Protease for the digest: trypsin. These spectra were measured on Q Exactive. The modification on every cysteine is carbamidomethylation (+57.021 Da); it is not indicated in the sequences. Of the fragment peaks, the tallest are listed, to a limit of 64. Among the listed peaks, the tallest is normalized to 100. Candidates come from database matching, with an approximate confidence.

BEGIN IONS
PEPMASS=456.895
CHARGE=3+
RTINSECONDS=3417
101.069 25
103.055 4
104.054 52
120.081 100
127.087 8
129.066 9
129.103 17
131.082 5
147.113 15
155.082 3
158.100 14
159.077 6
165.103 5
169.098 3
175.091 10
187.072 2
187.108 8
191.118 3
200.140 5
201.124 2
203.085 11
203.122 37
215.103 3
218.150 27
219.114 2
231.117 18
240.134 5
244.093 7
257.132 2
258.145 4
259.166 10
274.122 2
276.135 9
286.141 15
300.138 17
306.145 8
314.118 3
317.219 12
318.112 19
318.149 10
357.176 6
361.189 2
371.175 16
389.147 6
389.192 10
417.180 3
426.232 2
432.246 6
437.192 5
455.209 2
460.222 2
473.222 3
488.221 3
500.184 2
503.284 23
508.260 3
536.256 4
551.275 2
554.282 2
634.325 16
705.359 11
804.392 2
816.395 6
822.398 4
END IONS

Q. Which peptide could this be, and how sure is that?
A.
1. MVSAFQAMADVAK - 99%

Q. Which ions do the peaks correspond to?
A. Imm-M (104.05) | Imm-F (120.08) | y1-H2O+ (129.10) | internal SA-CO (131.08) | y1+ (147.11) | internal SA (159.08) | internal VS-H2O (169.10) | internal AM-CO (175.09) | internal AD (187.07) | internal VS (187.11) | internal AF-CO (191.12) | y2-H2O+ (200.14) | y2-NH3+ (201.12) | internal AM (203.09) | a2+ (203.12) | internal DV (215.10) | y2+ (218.15) | internal AF (219.11) | b2+ (231.12) | internal VSA-H2O (240.13) | internal VSA (258.15) | internal AMA (274.12) | internal FQ (276.14) | internal ADV (286.14) | b3-H2O+ (300.14) | internal SAF (306.15) | y3+ (317.22) | internal MAD (318.11) | b3+ (318.15) | internal ADVA (357.18) | b4-H2O+ (371.18) | internal AMAD (389.15) | internal MADV (417.18) | y4+ (432.25) | y5+ (503.28) | a5+ (508.26) | b5+ (536.26) | y6+ (634.33) | y7+ (705.36) | y8-NH3+ (816.40)